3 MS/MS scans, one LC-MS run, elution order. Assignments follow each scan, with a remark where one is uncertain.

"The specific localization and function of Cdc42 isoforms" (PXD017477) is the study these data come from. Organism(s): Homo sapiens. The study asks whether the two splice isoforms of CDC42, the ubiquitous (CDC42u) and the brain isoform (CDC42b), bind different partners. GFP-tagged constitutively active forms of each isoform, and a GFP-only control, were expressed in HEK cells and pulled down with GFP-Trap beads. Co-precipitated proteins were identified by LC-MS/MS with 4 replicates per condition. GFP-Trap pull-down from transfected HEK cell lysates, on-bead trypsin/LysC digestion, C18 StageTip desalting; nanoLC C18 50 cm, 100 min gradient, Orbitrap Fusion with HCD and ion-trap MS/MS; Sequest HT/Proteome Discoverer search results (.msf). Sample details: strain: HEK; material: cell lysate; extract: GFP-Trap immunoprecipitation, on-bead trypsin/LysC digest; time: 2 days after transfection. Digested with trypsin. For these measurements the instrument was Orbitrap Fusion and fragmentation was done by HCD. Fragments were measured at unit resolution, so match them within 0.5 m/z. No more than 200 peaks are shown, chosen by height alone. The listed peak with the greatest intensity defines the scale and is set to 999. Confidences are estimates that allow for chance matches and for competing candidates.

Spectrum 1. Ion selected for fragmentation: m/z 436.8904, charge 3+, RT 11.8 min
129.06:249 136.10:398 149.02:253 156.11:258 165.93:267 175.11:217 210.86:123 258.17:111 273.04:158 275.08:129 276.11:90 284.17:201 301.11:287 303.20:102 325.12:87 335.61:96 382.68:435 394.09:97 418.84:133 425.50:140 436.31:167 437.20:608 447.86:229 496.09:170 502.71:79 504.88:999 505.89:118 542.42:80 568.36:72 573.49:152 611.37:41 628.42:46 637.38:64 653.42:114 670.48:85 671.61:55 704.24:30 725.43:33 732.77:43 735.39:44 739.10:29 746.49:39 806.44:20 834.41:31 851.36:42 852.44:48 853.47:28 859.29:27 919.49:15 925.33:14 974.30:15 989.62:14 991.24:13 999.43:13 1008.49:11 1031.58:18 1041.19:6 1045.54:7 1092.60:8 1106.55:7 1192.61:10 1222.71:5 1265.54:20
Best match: YHNSHPLRER 90%
Intensity explained: 47% | Cleavages seen: 6 of 9 | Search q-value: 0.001 | Taxon: Homo sapiens
Fragment annotation: 136.10 -> immonium Y | 175.11 -> y(1) | 273.04 -> a(2) | 284.17 -> b(7)+++ or b(2)-NH3 | 301.11 -> b(2) | 335.61 -> y(5)++ | 382.68 -> y(9)+++ | 425.50 -> b(7)++ | 447.86 -> y(7)++ | 504.88 -> y(8)++ | 573.49 -> y(4) or y(9)++ | 653.42 -> y(5)-NH3 | 670.48 -> y(5) | 1008.49 -> y(8)

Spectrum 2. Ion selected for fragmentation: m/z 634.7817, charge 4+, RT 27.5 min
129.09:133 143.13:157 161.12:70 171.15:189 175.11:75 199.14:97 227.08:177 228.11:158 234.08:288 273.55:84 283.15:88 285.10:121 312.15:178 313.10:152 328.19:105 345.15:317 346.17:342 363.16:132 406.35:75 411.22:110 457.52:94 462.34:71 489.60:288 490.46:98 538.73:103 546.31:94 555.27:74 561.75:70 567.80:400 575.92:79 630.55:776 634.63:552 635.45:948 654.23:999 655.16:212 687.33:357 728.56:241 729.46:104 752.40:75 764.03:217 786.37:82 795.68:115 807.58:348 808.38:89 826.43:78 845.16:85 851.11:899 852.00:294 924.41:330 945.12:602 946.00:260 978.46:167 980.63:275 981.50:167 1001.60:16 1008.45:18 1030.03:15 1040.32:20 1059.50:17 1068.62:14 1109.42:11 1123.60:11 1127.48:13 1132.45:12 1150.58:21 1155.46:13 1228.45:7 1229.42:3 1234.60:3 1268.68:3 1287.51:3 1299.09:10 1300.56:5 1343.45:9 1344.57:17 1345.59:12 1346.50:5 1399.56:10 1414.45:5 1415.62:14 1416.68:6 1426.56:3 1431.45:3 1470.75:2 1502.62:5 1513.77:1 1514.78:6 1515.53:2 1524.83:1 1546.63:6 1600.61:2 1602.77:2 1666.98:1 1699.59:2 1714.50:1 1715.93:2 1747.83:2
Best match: none found

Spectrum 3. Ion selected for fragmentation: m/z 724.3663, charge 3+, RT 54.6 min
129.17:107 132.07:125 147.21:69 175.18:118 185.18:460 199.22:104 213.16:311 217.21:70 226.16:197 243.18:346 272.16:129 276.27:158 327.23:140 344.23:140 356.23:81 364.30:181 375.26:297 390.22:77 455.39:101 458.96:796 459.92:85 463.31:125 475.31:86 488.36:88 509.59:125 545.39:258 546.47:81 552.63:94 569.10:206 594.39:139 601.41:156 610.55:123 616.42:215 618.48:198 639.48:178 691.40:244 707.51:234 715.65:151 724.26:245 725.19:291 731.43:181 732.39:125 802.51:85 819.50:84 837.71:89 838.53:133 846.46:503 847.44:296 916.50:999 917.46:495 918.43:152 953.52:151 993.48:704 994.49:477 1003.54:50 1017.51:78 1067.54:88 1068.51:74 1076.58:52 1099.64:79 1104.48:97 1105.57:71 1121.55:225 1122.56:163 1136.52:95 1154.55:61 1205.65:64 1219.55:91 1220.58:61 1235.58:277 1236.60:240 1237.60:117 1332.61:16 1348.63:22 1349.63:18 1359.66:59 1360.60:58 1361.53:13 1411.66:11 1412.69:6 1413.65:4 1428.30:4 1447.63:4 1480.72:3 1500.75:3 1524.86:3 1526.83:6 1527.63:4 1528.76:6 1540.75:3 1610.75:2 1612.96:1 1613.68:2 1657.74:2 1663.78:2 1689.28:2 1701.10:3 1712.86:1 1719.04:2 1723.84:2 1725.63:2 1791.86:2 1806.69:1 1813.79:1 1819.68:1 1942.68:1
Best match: unassigned